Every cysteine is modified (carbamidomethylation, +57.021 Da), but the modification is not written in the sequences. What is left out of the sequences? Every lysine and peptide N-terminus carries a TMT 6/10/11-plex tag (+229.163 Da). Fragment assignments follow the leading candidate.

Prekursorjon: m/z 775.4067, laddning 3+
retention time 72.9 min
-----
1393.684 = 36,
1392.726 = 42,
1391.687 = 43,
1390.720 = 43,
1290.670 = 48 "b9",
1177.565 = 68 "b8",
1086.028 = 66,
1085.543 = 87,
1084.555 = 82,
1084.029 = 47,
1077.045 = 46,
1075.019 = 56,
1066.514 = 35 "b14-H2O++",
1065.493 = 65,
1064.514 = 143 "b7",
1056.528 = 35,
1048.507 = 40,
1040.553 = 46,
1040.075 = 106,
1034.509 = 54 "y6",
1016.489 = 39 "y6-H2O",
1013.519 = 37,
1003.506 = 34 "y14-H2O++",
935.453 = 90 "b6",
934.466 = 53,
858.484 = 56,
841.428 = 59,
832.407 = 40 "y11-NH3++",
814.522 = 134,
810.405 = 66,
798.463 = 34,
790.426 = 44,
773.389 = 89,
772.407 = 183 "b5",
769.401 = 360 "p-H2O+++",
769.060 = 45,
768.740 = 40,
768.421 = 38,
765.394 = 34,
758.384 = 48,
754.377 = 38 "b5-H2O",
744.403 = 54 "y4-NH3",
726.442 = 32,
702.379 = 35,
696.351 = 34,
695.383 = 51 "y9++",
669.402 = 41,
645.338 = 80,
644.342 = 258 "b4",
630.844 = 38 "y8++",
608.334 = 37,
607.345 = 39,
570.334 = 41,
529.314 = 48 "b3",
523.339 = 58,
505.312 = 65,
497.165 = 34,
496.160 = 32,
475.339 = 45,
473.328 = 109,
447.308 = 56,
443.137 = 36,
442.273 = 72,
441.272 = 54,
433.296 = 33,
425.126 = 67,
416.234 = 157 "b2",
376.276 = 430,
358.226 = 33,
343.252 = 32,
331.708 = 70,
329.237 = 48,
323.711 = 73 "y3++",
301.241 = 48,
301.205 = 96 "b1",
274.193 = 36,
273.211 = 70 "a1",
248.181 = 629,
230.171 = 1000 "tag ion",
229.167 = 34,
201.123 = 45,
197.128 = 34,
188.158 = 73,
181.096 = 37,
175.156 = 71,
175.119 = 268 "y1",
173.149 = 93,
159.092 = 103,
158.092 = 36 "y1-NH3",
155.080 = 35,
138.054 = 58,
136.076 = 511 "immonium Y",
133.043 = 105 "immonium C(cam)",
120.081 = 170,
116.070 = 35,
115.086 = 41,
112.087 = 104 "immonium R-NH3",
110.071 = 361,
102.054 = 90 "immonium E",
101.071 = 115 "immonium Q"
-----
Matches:
1. ADLDQYELLCP[+15.9949]DNKR [70%]
Measured neutral mass: 2323.198 Da

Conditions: This sample is of Canis lupus origin. Cleaved with trypsin. Acquisition instrument: Q Exactive.